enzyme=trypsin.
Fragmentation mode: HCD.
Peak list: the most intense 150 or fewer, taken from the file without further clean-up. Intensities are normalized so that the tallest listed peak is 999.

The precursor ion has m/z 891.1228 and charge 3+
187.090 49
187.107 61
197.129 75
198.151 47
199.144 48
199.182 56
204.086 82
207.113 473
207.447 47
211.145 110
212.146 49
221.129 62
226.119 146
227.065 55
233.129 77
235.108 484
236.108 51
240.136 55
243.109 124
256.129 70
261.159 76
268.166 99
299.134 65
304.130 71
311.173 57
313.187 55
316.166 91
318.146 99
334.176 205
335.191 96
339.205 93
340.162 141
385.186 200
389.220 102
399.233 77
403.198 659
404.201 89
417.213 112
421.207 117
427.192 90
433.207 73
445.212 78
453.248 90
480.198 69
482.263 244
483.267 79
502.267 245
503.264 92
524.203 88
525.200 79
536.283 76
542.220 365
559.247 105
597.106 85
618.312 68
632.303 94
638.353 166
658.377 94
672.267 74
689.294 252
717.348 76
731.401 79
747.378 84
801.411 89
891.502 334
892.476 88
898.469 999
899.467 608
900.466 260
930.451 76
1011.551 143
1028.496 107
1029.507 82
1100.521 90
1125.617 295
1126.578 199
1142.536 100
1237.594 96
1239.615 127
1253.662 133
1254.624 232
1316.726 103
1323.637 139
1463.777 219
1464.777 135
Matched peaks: 898.469 [y8], 403.198 [b4-H2O], 899.467 [y8 13C], 235.108 [b2], 207.113 [a2], 542.220 [internal PQNSD], 900.466 [y8 13C2], 689.294 [internal PQNSDF], 502.267 [b5-H2O], 482.263 [y4], 1463.777 [y13], 334.176 [b3], 638.353 [y6], 226.119 [internal PQ], 1011.551 [y9], 340.162 [internal PQN], 1464.777 [y13 13C], 1253.662 [y11], 243.109 [internal QN], 421.207 [b4], 417.213 [internal PYGV], 211.145 [internal PI], 318.146 [internal PYG], 335.191 [y3], 339.205 [internal PIQ], 316.166 [b3-H2O], 427.192 [internal PQNS], 453.248 [internal PIQN], 801.411 [y7], 404.201 [b4-H2O 13C], 483.267 [y4 13C], 197.129 [internal VP], 187.107 [internal VS]
Putative peptide: SFVSVPQNSDFPIQNLPYGVFSTK
Chance of being right: 0.90
Lower-ranked matches: none in contention
PTMs: none | Elemental formula: C124H183N29O37 | Calculated monoisotopic mass: 2670.3330 Da | Share of listed intensity explained: 60% | Backbone bonds with an ion: 11 of 23 | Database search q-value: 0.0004 | Stretches of unproven order: S1-F2, V5-F11, P12-I13, Q14-N15, G19-V20, S22-K24